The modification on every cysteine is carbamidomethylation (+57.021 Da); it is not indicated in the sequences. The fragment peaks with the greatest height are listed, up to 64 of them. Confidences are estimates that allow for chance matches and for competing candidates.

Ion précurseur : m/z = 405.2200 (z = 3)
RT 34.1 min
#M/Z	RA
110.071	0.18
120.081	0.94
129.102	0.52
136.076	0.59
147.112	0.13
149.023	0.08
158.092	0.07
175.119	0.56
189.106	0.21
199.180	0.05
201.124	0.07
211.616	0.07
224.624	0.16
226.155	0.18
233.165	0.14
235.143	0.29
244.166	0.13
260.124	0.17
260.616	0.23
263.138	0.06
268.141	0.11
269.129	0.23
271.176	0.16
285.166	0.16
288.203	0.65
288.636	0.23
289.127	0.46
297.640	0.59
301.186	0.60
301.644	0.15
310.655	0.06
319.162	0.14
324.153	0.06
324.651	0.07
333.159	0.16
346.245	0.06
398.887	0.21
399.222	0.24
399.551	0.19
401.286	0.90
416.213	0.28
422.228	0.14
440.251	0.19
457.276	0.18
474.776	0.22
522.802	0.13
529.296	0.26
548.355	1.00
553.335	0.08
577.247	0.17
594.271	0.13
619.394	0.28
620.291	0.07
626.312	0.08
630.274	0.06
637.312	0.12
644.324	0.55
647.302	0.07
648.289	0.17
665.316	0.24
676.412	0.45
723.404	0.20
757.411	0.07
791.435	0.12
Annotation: 175.119 -> y1 +R; 288.203 -> y2 +I; 401.286 -> y3 +L; 548.355 -> y4 +F; 619.394 -> y5 +A; 676.412 -> y6 +G; 791.435 -> y7 +D; 285.166 -> b2 +QR; 422.228 -> b3 +H; 211.616 -> b3²⁺; 269.129 -> b4²⁺ +D; 594.271 -> b5 +G; 297.640 -> b5²⁺; 665.316 -> b6 +A; 333.159 -> b6²⁺; 158.092 -> y1-NH3; 271.176 -> y2-NH3; 268.141 -> b2-NH3; 260.124 -> b4-H2O²⁺; 260.616 -> b4-NH3²⁺; 577.247 -> b5-NH3; 288.636 -> b5-H2O²⁺; 289.127 -> b5-NH3²⁺; 647.302 -> b6-H2O; 648.289 -> b6-NH3; 324.153 -> b6-H2O²⁺; 637.312 -> a6; 398.887 -> p-H2O³⁺; 110.071 -> immonium H; 120.081 -> immonium F; 399.222 -> p-H2O³⁺ 13C
Candidate: QRHDGAFLIR selected as M+1
Match confidence: 90%
Not ruled out: n/a
Mods: none | Formula: C53H85N19O14 | Theoretical neutral mass: 1211.6523 Da | Share of listed intensity explained: 60% | Observed mass: 1212.638 Da (M+1 peak) | Stretches of unproven order: Q1-R2

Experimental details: Organism of origin: Homo sapiens. The enzyme used for digestion was trypsin. Fragmentation: HCD.